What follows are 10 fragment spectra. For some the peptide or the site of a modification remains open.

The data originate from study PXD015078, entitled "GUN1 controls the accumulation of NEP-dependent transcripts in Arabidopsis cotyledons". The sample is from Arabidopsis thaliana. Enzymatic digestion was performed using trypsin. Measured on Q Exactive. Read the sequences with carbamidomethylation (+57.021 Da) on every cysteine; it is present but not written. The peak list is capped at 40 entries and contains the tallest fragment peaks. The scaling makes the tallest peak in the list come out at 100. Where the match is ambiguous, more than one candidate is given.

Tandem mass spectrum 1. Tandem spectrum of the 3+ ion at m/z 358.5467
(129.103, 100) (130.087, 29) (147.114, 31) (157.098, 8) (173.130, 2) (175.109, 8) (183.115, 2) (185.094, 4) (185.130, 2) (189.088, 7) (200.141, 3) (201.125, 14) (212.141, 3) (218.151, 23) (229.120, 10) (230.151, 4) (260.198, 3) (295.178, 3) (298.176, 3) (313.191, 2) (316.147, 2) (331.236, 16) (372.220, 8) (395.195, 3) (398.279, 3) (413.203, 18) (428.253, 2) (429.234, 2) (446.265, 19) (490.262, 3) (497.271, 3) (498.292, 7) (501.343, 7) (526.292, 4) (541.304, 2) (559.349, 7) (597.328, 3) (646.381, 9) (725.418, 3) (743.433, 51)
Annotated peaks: 147.114: y1 +K, 218.151: y2 +A, 331.236: y3 +L, 446.265: y4 +D, 559.349: y5 +L, 646.381: y6 +S, 743.433: y7 +P, 372.220: y7++, 428.253: b4, 129.103: y1-H2O, 130.087: y1-NH3, 200.141: y2-H2O, 201.125: y2-NH3, 429.234: y4-NH3, 725.418: y7-H2O, 185.094: b2-H2O, 313.191: b3-H2O, 157.098: b3-H2O++, 497.271: b5-H2O, 175.109: a2, 185.130: internal-LA, 212.141: internal-TK-H2O, 229.120: internal-LD, 230.151: internal-TK, 298.176: internal-PSL, 413.203: internal-PSLD, 526.292: internal-PSLDL, 597.328: internal-PSLDLA
Top hit: TTKPSLDLAK
Match probability: 99%
Precursor neutral mass: 1072.618 Da

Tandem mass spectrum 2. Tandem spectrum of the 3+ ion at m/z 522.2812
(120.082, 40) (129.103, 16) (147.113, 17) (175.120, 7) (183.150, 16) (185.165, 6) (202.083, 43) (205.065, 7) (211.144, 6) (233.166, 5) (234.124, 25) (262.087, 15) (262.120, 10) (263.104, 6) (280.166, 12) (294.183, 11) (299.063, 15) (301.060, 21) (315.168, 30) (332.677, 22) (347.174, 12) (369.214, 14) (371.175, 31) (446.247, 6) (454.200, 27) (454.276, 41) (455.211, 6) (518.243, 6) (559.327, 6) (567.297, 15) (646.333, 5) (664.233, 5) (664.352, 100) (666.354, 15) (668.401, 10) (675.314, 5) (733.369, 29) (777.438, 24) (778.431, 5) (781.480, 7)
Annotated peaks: 147.113: y1 +K, 294.183: y2 +F, 567.297: y4 +LC, 664.352: y5 +P, 332.677: y5++, 777.438: y6 +I, 202.083: b2 +SN, 315.168: b3 +L, 675.314: b7, 129.103: y1-H2O, 183.150: internal-IP-CO, 205.065: internal-GM(ox), 211.144: internal-IP, 262.087: internal-GM(ox)G, 371.175: internal-PLC, 518.243: internal-PLCF, 120.082: immonium F
Top hit: SNLVGM(ox)GIIPLCFK
Match probability: 99%
Precursor neutral mass: 1563.822 Da

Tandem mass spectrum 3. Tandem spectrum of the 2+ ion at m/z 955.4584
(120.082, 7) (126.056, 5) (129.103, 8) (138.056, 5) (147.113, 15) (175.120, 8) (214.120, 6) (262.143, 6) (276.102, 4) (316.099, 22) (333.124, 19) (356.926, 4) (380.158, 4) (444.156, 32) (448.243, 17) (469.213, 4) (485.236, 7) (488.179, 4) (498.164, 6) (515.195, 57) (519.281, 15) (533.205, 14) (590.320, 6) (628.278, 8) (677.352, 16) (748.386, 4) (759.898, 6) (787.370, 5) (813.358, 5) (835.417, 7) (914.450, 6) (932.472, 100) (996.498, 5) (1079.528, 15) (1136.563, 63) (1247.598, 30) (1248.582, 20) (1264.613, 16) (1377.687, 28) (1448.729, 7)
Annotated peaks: 147.113: y1 +K, 262.143: y2 +D, 448.243: y4 +SV, 519.281: y5 +A, 590.320: y6 +A, 677.352: y7 +S, 748.386: y8 +A, 835.417: y9 +S, 932.472: y10 +P, 1079.528: y11 +F, 1136.563: y12 +G, 1264.613: y13 +Q, 1377.687: y14 +L, 1448.729: y15 +A, 533.205: b5, 129.103: y1-H2O, 914.450: y10-H2O, 1247.598: y13-NH3, 316.099: b3-H2O, 444.156: b4-H2O, 515.195: b5-H2O, 628.278: b6-H2O, 813.358: b8-H2O, 276.102: internal-M(ox)Q, 333.124: internal-GM(ox)Q, 485.236: internal-PSASAA, 120.082: immonium F
Top hit: EGM(ox)QALQGFPSASAASVDK
Match probability: 99%
Precursor neutral mass: 1908.902 Da

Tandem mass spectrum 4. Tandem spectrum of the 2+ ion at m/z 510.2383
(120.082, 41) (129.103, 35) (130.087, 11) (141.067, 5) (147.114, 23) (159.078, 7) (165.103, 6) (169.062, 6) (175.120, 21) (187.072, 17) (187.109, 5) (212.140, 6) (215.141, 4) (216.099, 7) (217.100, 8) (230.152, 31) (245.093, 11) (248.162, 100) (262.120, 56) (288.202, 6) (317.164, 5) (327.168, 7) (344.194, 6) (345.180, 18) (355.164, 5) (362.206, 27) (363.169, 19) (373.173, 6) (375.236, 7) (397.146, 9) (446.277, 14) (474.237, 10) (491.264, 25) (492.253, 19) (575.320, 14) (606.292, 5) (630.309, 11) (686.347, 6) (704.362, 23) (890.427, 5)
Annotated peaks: 175.120: y1 +R, 375.236: y3 +TV, 446.277: y4 +A, 575.320: y5 +E, 704.362: y6 +E, 890.427: y8 +GE, 187.072: b2 +(ac)-SG, 686.347: y6-H2O, 169.062: b2-H2O, 159.078: a2
Top hit: (ac)-SGEEEATVR
Match probability: 99%
Precursor neutral mass: 1018.462 Da

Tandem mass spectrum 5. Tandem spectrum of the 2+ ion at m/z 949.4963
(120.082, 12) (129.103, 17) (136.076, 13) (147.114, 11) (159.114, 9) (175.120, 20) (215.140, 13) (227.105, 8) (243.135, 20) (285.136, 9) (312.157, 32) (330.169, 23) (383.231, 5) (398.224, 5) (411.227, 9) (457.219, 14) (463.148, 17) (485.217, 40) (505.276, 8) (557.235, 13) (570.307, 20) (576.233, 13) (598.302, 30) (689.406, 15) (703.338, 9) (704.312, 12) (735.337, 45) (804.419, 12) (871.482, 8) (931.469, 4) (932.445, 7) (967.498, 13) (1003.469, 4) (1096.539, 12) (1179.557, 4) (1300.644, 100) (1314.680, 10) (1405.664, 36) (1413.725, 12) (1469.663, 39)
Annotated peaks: 175.120: y1 +R, 871.482: y8, 1314.680: y12
Top hit: IQDNLSDLQAQIAANQR
Match probability: 60%
Precursor neutral mass: 1896.978 Da

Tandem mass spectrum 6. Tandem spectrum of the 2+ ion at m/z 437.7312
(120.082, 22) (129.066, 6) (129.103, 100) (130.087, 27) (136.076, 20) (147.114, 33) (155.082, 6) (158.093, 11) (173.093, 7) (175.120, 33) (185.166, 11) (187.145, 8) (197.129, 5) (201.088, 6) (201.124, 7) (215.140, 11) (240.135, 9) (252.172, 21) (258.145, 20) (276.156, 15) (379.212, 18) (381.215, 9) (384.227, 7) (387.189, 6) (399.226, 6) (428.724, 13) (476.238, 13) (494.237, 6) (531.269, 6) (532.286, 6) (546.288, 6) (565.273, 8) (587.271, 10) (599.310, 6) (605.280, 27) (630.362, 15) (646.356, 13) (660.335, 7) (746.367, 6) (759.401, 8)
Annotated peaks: 147.114: y1 +K, 276.156: y2 +E, 476.238: y4 +AE, 399.226: b4, 599.310: b6 +AE, 129.103: y1-H2O, 130.087: y1-NH3, 258.145: y2-H2O, 387.189: y3-H2O, 381.215: b4-H2O, 428.724: precursor-H2O++
Top hit: DALVAEEK
Match probability: 90%
Precursor neutral mass: 873.448 Da

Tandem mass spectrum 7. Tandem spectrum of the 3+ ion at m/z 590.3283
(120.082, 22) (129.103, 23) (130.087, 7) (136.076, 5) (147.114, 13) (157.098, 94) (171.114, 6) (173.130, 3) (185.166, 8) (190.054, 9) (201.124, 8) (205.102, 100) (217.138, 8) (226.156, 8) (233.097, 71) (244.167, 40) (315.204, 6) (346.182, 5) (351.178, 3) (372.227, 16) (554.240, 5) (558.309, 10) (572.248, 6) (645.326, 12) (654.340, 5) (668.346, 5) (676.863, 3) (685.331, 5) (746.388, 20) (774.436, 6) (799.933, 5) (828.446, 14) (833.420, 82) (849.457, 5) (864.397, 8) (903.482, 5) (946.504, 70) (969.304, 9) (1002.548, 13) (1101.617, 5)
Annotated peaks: 147.114: y1 +K, 774.436: y7, 903.482: y8 +E, 1002.548: y9 +V, 1101.617: y10 +V, 676.863: y12++ +NH, 799.933: y14++ +FV, 828.446: y15++ +G, 171.114: b2 +LG, 668.346: b6, 129.103: y1-H2O, 130.087: y1-NH3, 849.457: b8-NH3, 120.082: immonium F
Top hit: LGFVNHVVEEGEALKK
Match probability: 90%
Precursor neutral mass: 1767.963 Da

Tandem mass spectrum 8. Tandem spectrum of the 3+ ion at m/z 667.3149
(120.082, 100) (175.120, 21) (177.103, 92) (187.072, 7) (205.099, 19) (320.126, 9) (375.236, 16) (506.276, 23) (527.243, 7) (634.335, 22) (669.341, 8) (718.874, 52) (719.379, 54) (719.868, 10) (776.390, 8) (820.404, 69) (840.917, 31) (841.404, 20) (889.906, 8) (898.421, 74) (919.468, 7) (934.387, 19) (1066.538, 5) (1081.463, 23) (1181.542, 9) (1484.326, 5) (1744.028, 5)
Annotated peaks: 175.120: y1 +R, 375.236: y3 +SL, 506.276: y4 +M, 634.335: y5 +Q, 820.404: y7 +GE, 919.468: y8 +V, 1066.538: y9 +F, 669.341: y11++ +RD, 718.874: y12++ +V, 776.390: y13++ +D, 840.917: y14++ +E, 898.421: y15++ +D, 205.099: b2 +GF, 320.126: b3 +D, 934.387: b8, 1081.463: b9 +F, 889.906: y15-NH3++, 177.103: a2, 187.072: internal-GE, 120.082: immonium F, 719.379: y12++ M+1
Top hit: GFDEDVRDFVGEQMSLR
Match probability: 99%
Precursor neutral mass: 1998.923 Da

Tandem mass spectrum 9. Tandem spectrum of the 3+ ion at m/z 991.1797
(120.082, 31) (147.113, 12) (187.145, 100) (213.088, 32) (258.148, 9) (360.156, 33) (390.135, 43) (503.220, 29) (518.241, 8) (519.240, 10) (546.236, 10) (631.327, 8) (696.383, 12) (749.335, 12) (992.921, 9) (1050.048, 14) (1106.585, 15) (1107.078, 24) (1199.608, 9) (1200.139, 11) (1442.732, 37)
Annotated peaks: 147.113: y1 +K, 519.240: y4 +EDQ, 749.335: y6 +TE, 1442.732: y13, 1050.048: y19++, 1106.585: y20++ +L, 1199.608: y21++ +W, 258.148: y2-NH3, 187.145: a2, 213.088: internal-PD, 360.156: internal-PDF, 546.236: internal-PDFW, 120.082: immonium F, 1107.078: y20++ M+1
Top hit: TIPDFWLTAFLSHPALGELLTEEDQK
Match probability: 90%
Precursor neutral mass: 2970.517 Da

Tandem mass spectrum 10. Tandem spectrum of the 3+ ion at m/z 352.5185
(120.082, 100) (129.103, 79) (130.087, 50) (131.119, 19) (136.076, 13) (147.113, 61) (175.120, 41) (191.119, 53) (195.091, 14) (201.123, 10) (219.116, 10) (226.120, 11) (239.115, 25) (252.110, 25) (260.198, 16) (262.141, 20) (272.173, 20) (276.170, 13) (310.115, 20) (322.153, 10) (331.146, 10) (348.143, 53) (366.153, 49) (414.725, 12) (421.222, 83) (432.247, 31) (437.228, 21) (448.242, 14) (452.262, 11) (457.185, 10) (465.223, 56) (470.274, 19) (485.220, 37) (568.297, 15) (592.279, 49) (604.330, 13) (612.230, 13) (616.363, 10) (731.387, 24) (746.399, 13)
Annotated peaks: 147.113: y1 +K, 260.198: y2 +I, 746.399: y6, 129.103: y1-H2O, 130.087: y1-NH3
Top hit: ATHEEDLIK
Match probability: 90%
Precursor neutral mass: 1054.534 Da